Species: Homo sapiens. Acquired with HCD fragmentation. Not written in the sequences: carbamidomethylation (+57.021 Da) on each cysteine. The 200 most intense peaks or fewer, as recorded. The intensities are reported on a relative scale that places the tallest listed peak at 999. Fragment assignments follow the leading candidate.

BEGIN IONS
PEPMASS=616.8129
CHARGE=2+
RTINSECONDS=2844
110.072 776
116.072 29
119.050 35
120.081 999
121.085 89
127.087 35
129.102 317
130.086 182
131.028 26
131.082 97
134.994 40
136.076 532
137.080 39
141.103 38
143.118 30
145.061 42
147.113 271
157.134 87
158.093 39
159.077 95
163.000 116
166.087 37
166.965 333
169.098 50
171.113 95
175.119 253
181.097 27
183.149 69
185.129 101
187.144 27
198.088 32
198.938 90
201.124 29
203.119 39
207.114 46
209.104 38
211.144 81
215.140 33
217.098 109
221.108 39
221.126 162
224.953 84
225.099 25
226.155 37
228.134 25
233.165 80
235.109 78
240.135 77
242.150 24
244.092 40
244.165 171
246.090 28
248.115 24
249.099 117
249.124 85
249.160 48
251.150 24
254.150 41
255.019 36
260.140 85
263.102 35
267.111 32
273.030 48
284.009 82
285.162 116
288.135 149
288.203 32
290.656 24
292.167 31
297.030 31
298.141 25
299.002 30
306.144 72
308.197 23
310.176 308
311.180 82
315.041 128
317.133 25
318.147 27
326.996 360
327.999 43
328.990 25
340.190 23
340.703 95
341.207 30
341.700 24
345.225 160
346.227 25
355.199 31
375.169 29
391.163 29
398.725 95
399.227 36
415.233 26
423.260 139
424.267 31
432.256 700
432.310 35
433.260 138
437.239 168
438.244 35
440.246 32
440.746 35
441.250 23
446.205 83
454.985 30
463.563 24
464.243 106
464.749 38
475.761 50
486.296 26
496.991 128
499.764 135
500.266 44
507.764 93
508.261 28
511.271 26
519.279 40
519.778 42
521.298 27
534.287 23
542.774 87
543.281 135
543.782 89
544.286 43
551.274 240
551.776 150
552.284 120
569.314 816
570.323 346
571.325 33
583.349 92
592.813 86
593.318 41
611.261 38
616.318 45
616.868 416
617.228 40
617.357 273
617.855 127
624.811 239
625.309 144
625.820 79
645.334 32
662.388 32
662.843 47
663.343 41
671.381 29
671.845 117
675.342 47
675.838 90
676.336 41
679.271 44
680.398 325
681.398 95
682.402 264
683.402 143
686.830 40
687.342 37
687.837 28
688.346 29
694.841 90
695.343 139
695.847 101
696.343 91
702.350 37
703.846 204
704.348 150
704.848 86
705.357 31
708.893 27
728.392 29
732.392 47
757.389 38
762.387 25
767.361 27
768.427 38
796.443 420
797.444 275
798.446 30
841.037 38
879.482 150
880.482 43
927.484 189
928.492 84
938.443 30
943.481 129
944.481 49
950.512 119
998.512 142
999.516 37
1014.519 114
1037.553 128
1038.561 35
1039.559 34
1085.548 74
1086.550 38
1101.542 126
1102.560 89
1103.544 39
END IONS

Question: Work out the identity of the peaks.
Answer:
175.119 → y1
288.203 → y2
345.225 → y3
432.256 → y4
569.314 → y5
285.162 → y5(2+)
682.402 → y6
341.700 → y6(2+)
796.443 → y7
398.725 → y7(2+)
927.484 → y8
464.243 → y8(2+)
998.512 → y9
499.764 → y9(2+)
1085.548 → y10
543.281 → y10(2+)
235.109 → b2
306.144 → b3
158.093 → y1-17
415.233 → y4-17
217.098 → b2-18
288.135 → b3-18
207.114 → a2
131.082 → int. SA-28
143.118 → int. GL-28
145.061 → int. SG
159.077 → int. SA
171.113 → int. GL
225.099 → int. HS
228.134 → int. NL
246.090 → int. MN
251.150 → int. LH
110.072 → imm(H)
120.081 → imm(F)
121.085 → imm(F) 13C
346.227 → y3 13C
399.227 → y7(2+) 13C
433.260 → y4 13C
464.749 → y8(2+) 13C
500.266 → y9(2+) 13C
543.782 → y10(2+) 13C
544.286 → y10(2+) 13C2
570.323 → y5 13C
571.325 → y5 13C2
683.402 → y6 13C
797.444 → y7 13C
798.446 → y7 13C2
928.492 → y8 13C
999.516 → y9 13C
1086.550 → y10 13C

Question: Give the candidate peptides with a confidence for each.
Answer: FSAMNLHSGLR
Estimated probability: 0.99

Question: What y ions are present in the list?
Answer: y1, y2, y3, y4, y5, y6, y7, y8, y9 and y10.